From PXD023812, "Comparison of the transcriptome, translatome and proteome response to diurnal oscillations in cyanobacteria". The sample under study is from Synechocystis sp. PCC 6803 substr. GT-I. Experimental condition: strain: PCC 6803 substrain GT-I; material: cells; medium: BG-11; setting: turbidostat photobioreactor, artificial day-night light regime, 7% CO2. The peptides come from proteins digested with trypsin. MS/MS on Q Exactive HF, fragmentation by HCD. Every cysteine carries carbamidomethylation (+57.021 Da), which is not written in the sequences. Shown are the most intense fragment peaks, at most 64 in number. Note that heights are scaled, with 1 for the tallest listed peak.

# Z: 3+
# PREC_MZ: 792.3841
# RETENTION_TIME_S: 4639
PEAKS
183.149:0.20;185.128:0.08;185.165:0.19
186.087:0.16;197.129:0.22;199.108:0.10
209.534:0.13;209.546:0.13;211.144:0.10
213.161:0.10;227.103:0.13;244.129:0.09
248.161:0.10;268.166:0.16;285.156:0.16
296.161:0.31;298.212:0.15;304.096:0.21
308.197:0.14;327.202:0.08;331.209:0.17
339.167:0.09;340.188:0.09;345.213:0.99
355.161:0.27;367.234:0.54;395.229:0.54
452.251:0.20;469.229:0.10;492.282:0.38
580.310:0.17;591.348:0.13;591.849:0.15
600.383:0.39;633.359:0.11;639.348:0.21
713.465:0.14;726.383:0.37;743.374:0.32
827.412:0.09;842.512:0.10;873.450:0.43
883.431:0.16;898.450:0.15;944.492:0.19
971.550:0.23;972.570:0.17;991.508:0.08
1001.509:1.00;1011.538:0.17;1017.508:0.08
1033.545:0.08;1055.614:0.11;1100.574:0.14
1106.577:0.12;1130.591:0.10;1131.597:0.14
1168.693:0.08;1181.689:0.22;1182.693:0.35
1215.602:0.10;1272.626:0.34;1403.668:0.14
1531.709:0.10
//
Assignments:
y2 248.161
y3 345.213
y4 492.282
y5 639.348
y6 726.383
y7 873.450
y8 944.492
y9 1001.509
y10 1100.574
y11 1215.602
y12 1272.626
y13 1403.668
b3 296.161
b4 395.229
b5 452.251
b6 580.310
b7 743.374
y3-H2O 327.202
b9-H2O 883.431
a3 268.166
a4 367.234
internal-AL 185.128
internal-GQ 186.087
internal-PT 199.108
internal-VGQ 285.156
internal-MGD 304.096
Peptide matches: {"[-17.0265]-QALVGQYTGAMGDVGAFSFFPTK": "99%"}
Modifications: cyclisation to pyroglutamate on the N-terminus; Monoisotopic mass: 2374.1304 Da; Bonds covered: 17 of 22; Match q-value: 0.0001; Organism: Synechocystis sp.
Likely interfering peptide: LVTYGVVSGDVTPIEEIGLVGVR (3+, m/z 791.44): b2 213.161, y3 331.209, y6 600.383, b6 633.359, y7 713.465, y8 842.512, y9 971.550, b10 991.508, y11 1181.689